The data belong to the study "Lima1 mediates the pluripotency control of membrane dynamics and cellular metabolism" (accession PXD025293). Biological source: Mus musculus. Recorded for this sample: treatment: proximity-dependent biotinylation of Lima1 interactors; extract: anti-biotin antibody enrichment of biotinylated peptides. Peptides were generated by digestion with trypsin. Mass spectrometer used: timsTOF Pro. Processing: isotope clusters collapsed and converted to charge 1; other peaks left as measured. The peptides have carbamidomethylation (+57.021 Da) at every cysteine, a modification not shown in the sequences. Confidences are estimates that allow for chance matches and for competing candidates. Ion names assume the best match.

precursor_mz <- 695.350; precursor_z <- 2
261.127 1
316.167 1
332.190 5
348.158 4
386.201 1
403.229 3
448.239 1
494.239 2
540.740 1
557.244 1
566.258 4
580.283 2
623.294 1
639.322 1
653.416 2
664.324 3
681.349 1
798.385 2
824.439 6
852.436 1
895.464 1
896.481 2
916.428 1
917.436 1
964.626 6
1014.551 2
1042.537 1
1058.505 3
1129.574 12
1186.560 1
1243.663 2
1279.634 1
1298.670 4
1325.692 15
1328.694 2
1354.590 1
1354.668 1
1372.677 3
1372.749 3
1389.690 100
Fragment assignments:
ion	m/z
y3	332.190
y4	403.229
y8	824.439
y9	895.464
y9^2	448.239
y10	1042.537
y11	1129.574
b2	261.127
b3	348.158
b5	566.258
b8	916.428
b9^2	494.239
b10	1058.505
b11	1186.560
y4-17	386.201
b6-64	639.322
b8-64	852.436
precursor	1389.690
b8 13C	917.436
Peptide: M[+15.9949]ISFAHNVAAQGK
Certainty: 99%
Chemical formula: C60H96N18O18S | Calculated monoisotopic mass: 1388.6871 Da | Explained intensity: 72% | Cleavages seen: 8 of 12 | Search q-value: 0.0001 | Protein's organism: Mus musculus | Observed mass: 1388.685 Da | Termini: one end was not made by the enzyme